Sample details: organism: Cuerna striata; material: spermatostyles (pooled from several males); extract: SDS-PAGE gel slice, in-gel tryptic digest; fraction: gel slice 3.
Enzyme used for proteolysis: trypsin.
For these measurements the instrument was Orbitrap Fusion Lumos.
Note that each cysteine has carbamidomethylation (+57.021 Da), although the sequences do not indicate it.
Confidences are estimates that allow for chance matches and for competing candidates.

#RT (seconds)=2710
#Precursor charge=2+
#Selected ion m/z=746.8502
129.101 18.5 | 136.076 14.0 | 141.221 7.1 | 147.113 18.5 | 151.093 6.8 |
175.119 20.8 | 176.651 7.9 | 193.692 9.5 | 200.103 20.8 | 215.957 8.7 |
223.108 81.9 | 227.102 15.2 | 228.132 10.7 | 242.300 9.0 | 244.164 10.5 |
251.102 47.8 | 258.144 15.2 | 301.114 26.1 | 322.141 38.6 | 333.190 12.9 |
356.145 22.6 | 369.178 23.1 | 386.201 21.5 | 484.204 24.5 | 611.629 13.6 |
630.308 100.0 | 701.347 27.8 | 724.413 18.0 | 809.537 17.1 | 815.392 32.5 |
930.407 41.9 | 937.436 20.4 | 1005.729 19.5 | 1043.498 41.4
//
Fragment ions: 147.11 [y(1)] | 630.31 [y(5)] | 701.35 [y(6)] | 815.39 [y(7)] | 930.41 [y(8)] | 1043.50 [y(9)] | 251.10 [b(2)] | 322.14 [b(3)] | 129.10 [y(1)-H2O] | 258.14 [y(2)-NH3] | 386.20 [y(3)-H2O] | 223.11 [a(2)] | 200.10 [internal AQ] | 227.10 [internal PE] | 301.11 [internal DNA] | 356.15 [internal PEE] | 484.20 [internal PEEQ] | 136.08 [immonium Y]
Top hit: SYAQIDNAPEEQK (confidence 0.99)
Mods: none
Chemical formula: C63H97N17O25
Mass error: +1.1 ppm
Intensity explained: 74%
Cleavages seen: 8 of 12
Protein match: Elongation factor Tu (g.24244, A0A1B6F459)
Residues: 102-114
Order not fixed by the main ion series: S1-Y2, P9-Q12